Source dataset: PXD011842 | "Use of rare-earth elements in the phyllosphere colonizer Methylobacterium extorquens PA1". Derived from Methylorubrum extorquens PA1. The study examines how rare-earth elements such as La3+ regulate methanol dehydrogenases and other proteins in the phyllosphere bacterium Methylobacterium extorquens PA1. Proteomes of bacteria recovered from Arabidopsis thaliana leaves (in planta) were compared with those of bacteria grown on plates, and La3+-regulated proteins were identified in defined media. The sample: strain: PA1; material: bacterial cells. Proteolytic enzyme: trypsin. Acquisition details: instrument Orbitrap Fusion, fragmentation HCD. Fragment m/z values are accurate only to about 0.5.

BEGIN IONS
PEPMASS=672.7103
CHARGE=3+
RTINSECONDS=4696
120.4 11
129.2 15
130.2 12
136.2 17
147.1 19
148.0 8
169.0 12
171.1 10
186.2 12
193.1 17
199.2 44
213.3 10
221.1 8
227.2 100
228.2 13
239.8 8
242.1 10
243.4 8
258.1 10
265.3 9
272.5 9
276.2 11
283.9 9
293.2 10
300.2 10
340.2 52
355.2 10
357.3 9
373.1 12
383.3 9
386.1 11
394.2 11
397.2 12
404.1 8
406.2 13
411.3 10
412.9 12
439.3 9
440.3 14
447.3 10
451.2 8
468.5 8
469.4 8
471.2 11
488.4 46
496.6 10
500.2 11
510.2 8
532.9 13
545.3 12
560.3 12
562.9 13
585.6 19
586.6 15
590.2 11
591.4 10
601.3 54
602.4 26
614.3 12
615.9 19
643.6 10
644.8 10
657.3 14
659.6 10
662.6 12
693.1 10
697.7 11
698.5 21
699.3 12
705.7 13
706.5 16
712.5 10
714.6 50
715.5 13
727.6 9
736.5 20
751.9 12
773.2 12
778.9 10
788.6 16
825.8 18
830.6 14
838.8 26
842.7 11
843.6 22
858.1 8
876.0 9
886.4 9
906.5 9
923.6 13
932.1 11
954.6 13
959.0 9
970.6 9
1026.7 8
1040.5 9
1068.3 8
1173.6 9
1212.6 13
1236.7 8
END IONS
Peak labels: {"y1": 147.1, "y4": 488.4, "y5": 601.3, "y6": 714.6, "y8": 970.6, "b2": 227.2, "b3": 340.2, "b4": 439.3, "b7": 788.6, "y2-NH3": 243.4, "a2": 199.2, "immonium Y": 136.2, "y5 13C": 602.4, "y6 13C": 715.5}
Likeliest peptide: LLLVGYESGNQQILNNIK (confident, 99%)
PTMs: none | Chemical formula: C90H150N24O28 | Backbone bonds with an ion: 9 of 17 | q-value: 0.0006 | Source protein: Hopanoid biosynthesis associated radical SAM protein HpnJ (hpnJ, A0A1S1P5S0) | Protein positions: 300-317 | Protein's organism: Methylorubrum extorquens | Stretches of unproven order: G5-E7, S8-N10, N15-I17